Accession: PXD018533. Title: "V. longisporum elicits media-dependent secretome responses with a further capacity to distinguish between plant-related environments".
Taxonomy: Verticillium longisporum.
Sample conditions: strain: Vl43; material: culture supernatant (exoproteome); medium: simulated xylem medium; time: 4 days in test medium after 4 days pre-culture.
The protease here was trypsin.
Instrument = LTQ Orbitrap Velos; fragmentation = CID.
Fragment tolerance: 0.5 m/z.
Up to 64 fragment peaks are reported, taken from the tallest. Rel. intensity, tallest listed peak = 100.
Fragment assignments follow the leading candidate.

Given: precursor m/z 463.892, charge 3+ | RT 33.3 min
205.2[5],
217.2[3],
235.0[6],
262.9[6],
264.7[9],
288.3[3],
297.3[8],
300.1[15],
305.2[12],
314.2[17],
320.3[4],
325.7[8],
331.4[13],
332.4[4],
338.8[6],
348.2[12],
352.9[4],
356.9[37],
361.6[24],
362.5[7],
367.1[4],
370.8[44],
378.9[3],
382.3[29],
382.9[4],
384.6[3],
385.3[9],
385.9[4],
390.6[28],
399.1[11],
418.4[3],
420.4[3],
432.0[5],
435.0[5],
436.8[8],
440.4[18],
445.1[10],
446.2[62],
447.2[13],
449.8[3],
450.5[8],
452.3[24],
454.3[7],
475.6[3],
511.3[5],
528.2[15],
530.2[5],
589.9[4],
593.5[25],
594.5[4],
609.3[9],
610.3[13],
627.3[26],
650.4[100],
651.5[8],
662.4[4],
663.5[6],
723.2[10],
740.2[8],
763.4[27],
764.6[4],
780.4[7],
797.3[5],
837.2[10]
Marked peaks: 331.4 = y3+ +GVR, 446.2 = y4+ +D, 650.4 = y6+ +GF, 325.7 = y6++, 763.4 = y7+ +L, 382.3 = y7++, 432.0 = y8++ +V, 528.2 = b4+, 264.7 = b4++, 627.3 = b5+ +V, 740.2 = b6+ +L, 370.8 = b6++, 797.3 = b7+ +G, 399.1 = b7++, 530.2 = b9++ +FD, 609.3 = b5-H2O+, 610.3 = b5-NH3+, 780.4 = b7-NH3+, 385.3 = a3+, 314.2 = y3-NH3+ or b5++, 447.2 = y4+ M+1, 651.5 = y6+ M+1, 764.6 = y7+ M+1
Candidates:
- QM[+15.9949]HDVLGFDGVR - 95%
Theoretical neutral mass: 1388.6507 Da; Bond coverage: 6 of 11; Precursor neutral mass: 1388.654 Da; Order not shown by the fragments: Q1-D4, G10-R12